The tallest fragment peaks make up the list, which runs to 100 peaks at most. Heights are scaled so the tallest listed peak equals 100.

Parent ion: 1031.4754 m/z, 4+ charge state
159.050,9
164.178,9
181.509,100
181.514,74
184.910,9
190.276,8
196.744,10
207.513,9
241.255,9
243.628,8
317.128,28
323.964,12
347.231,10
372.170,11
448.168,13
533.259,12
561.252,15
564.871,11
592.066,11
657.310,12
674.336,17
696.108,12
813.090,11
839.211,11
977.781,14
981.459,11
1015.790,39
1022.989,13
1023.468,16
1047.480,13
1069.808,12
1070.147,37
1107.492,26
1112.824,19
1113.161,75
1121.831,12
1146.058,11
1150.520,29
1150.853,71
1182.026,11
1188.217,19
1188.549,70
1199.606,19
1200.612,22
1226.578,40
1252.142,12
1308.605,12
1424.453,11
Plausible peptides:
  AMNMLLLEYDEDEEHFVSEYEKAHPLEMPSALADR | weak, 60%
  another sequence or form | weak, 40%
Neutral mass: 4121.872 Da
Annotation: 317.128 is b_3; 448.168 is b_4; 533.259 is a_5; 561.252 is b_5; 657.310 is b_6-NH3; 674.336 is b_6; 1069.808 is y_27^3+; 1070.147 is y_27^3+ iso1; 1112.824 is y_28^3+; 1150.520 is y_29^3+; 1150.853 is y_29^3+ iso1; 1188.217 is y_30^3+; 1188.549 is y_30^3+ iso1; 1199.606 is y_11; 1200.612 is y_11 iso1

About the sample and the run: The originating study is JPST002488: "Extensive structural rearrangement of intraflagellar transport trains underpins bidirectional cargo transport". The sample material stems from Chlamydomonas reinhardtii. Sample conditions: strain: CC-4422 (dhc1b-3, mt+); genotype: dhc1b-3 temperature-sensitive dynein-2 heavy chain mutant; material: cilia; treatment: 34 °C for 10 hours, in situ DSSO cross-linking; medium: Tris-acetate-phosphate (TAP); extract: DSSO cross-linked peptides, size exclusion chromatography fraction; fraction: SEC A4. Digestion of the proteins employed trypsin. The instrument was Orbitrap Eclipse.